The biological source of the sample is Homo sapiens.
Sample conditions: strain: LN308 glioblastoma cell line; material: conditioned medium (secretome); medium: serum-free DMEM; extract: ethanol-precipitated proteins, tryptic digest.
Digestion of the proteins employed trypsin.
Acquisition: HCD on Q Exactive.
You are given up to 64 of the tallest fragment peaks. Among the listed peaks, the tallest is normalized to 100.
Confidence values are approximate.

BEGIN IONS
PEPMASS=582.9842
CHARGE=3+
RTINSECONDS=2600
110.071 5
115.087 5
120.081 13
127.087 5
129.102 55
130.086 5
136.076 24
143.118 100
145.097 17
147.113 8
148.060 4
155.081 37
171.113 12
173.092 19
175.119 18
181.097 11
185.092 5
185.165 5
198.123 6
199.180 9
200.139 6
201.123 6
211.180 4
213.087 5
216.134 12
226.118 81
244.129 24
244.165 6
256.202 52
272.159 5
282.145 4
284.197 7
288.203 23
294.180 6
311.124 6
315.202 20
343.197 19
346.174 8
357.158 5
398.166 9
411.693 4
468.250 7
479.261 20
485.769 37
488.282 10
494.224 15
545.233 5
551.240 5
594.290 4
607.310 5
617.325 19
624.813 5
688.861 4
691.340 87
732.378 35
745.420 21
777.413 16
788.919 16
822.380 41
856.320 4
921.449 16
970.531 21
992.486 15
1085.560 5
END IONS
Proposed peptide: (cam)-LLSKYDPQKEAELR
Assignment confidence: leaning, 80%
Other possibilities: n/a
Neutral mass: 1745.931 Da
Peak labels: 136.08 -> immonium Y | 143.12 -> a(1) | 171.11 -> b(1) | 175.12 -> y(1) | 256.20 -> a(2) | 284.20 -> b(2) | 288.20 -> y(2) | 485.77 -> y(8)^2 | 488.28 -> y(4) | 494.22 -> internal SKYD | 617.33 -> y(5) | 624.81 -> y(10)^2 | 688.86 -> y(11)^2 | 732.38 -> y(12)^2 | 745.42 -> y(6) | 777.41 -> b(6) | 788.92 -> y(13)^2 | 970.53 -> y(8) | 1085.56 -> y(9)